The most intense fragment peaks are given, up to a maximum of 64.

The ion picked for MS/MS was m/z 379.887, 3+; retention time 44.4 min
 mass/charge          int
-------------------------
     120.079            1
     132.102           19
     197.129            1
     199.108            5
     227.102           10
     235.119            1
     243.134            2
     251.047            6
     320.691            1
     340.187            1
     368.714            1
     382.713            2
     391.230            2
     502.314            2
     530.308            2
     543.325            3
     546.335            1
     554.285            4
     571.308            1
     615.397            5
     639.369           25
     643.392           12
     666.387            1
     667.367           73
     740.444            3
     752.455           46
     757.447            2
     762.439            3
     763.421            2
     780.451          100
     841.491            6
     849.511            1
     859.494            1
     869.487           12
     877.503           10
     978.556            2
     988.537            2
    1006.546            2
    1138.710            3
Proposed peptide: HPRYLIPEL, 0.99
PTMs: none | Elemental formula: C54H84N14O13 | Calculated monoisotopic mass: 1136.6342 Da | Share of listed intensity explained: 87% | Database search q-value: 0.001 | Protein match: Methylthioribulose-1-phosphate dehydratase (APIP, Q96GX9) | Position in protein: 23-31 | Neutral mass: 1136.639 Da
Explained peaks: 132.102 = y1; 199.108 = internal PE-CO; 227.102 = internal PE; 235.119 = b2; 243.134 = y2-H2O; 340.187 = y3-H2O; 530.308 = internal PRYL; 554.285 = b4; 639.369 = a5; 643.392 = internal PRYLI; 667.367 = b5; 740.444 = internal PRYLIP; 752.455 = a6; 762.439 = b6-H2O; 763.421 = b6-NH3; 780.451 = b6; 849.511 = a7; 859.494 = b7-H2O; 877.503 = b7; 978.556 = a8; 988.537 = b8-H2O; 1006.546 = b8

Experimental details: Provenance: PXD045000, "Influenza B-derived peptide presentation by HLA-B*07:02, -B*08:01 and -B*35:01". Material from Homo sapiens was analysed. The sample: strain: C1R.B*07:02; material: B-lymphoblastoid cells; genotype: transfected with HLA-B*07:02; treatment: uninfected; extract: HLA class I peptides immunopurified with W6/32 antibody; fraction: pool 7. The peptides went into the measurement without being digested by a protease. Mass spectrometer used: Q Exactive.